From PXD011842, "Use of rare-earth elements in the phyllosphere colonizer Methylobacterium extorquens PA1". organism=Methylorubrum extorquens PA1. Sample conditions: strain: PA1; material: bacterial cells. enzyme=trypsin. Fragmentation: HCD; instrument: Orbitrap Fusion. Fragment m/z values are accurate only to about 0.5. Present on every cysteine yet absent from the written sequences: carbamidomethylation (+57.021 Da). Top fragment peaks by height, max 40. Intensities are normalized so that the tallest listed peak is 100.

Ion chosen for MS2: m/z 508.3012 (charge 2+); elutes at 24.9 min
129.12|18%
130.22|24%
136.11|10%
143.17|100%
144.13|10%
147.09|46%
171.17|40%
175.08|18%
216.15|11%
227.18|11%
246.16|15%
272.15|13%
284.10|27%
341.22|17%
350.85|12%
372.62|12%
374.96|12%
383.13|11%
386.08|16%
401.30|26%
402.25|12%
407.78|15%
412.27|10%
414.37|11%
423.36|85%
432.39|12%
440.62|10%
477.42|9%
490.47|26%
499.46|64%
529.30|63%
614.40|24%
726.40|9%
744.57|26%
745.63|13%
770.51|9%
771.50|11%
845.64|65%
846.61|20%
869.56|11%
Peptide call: GLTSKPWVK, secure, 99%
Modified residues: none | Monoisotopic mass: 1014.5862 Da | Precursor error: +1.6 ppm | Intensity explained: 67% | Backbone bonds with an ion: 6 of 8 | Stretches of unproven order: G1-L2, S4-K5
Ion assignments: {"147.09": "y1", "246.16": "y2", "432.39": "y3", "529.30": "y4", "744.57": "y6", "372.62": "y6^2", "845.64": "y7", "423.36": "y7^2", "171.17": "b2", "272.15": "b3", "770.51": "b7", "869.56": "b8", "129.12": "y1-18", "726.40": "y6-18", "341.22": "b4-18", "143.17": "a2", "499.46": "prec-18^2", "745.63": "y6 13C", "846.61": "y7 13C"}